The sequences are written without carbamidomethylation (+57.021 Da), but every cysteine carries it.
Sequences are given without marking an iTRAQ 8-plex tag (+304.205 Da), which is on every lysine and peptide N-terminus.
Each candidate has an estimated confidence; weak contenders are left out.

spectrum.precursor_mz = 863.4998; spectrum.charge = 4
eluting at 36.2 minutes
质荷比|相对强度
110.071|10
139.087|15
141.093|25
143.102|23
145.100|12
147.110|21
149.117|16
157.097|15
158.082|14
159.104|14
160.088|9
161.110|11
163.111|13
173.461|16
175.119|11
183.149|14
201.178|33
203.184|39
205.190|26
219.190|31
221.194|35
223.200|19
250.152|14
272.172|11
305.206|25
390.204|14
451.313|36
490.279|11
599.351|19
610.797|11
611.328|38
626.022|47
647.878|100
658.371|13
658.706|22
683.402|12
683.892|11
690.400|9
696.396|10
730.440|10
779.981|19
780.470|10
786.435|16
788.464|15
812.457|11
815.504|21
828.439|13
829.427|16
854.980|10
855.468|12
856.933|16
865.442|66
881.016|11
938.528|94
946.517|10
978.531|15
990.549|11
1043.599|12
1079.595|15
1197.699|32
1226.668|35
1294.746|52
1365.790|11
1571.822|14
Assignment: PSRPSKPTVAMDPIAPPGKPQNPR - 99%
PTMs: only the fixed ones
Elemental formula: C132[13C]21H256N43[15N]3O41S
Explained intensity: 42%
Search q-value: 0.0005
Precursor neutral mass: 3449.970 Da
Residues whose order the peaks leave open: P1-T8, P17-K19, P20-N22
Ions assigned: y9 2+ = 647.878, b12 2+ = 938.528, y9 = 1294.746, b12 3+ = 626.022, y5 = 611.328, y8 = 1197.699, b13 3+ 13C = 658.706, b10 2+ = 815.504, b9 2+ = 779.981, y8 2+ = 599.351, y12 2+ = 788.464, b13-NH3 2+ = 978.531, b13 3+ = 658.371, b14 2+ = 1043.599, y10 2+ = 683.402, y2 = 272.172, y10 = 1365.790, b5-NH3 = 812.457, y1 = 175.119, b11 2+ = 881.016, b8 2+ = 730.440

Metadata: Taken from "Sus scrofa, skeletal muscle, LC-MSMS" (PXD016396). Source organism: Sus scrofa domesticus. Experimental condition: run type: fraction series; strain: Duroc x Landrace x Large White crossbred; material: longissimus dorsi skeletal muscle; multiplexed diets: control (1.31% lysine), lysine deficiency (0.83% lysine), lysine rescue, pooled reference; fraction: 10. Protease for the digest: trypsin. Fragment spectra were generated by HCD and measured on Orbitrap Fusion.